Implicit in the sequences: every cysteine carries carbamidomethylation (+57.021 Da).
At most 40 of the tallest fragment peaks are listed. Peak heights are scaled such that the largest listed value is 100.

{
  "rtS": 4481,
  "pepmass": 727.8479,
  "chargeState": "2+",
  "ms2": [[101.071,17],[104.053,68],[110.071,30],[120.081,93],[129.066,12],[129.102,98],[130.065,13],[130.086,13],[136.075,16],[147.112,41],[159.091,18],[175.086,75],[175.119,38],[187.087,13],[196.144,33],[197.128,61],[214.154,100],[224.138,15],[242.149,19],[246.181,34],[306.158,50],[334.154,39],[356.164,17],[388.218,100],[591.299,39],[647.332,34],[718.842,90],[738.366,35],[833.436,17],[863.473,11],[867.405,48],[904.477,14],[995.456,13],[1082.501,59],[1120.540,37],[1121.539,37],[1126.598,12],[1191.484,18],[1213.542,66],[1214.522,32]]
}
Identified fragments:
* 147.112 = y1 +K
* 246.181 = y2 +V
* 591.299 = y5 +SEE
* 738.366 = y6 +F
* 867.405 = y7 +E
* 995.456 = y8 +Q
* 1082.501 = y9 +S
* 1213.542 = y10 +M
* 242.149 = b2 +QL
* 129.102 = y1-H2O
* 130.086 = y1-NH3
* 224.138 = b2-H2O
* 356.164 = b3-NH3
* 1191.484 = b10-H2O
* 101.071 = a1
* 214.154 = a2
* 718.842 = precursor-H2O^2
* 104.053 = imm(M)
* 120.081 = imm(F)
Proposed peptide: QLMSQEFSEEVK (0.99)
Formula: C62H99N15O23S; Mass error: +3.7 ppm; Explained intensity: 56%; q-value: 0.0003; Order not shown by the fragments: Q1-L2, S8-E10

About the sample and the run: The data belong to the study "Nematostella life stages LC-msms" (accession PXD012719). The material is from Nematostella vectensis. For digestion, trypsin was used. Recorded with HCD fragmentation (instrument: Q Exactive).